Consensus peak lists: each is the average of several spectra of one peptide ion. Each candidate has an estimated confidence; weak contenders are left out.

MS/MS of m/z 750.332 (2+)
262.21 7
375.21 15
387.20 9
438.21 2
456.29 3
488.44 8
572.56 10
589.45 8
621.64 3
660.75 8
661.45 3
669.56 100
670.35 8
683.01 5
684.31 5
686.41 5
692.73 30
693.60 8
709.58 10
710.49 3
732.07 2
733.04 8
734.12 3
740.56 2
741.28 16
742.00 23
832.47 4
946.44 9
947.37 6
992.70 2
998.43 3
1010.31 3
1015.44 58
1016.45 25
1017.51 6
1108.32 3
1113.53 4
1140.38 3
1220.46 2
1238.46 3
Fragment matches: y2 262.21, y3 375.21, y4 488.44, y5 589.45, y7 832.47, y8 946.44, y9 1113.53, b3 387.20, b10 1238.46, y6-NH3 686.41, y9-H3PO4 1015.44, y10-H3PO4^2 572.56, b4-H3PO4 456.29, b10-H2O 1220.46, parent-H2O^2 741.28, y8 iso1 947.37, y9-H3PO4 iso1 1016.45
Peptide call: E[Glu->pyro-Glu]M[Oxidation]KS[Phospho]NENTIISR - firm, 99%
Mods: cyclisation to pyroglutamate on E1, oxidation on M2 and phosphorylation on S4
Chemical formula: C57H99N18O25PS
Theoretical neutral mass: 1498.6487 Da
Matched intensity: 44%
Bond coverage: 7 of 11
Residues the ladder does not order: E1-K3, E6-N7, S11-R12

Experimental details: Organism of origin: Plasmodium falciparum. Peptide fragmentation: CID. Expect fragment mass errors of up to 0.5 m/z.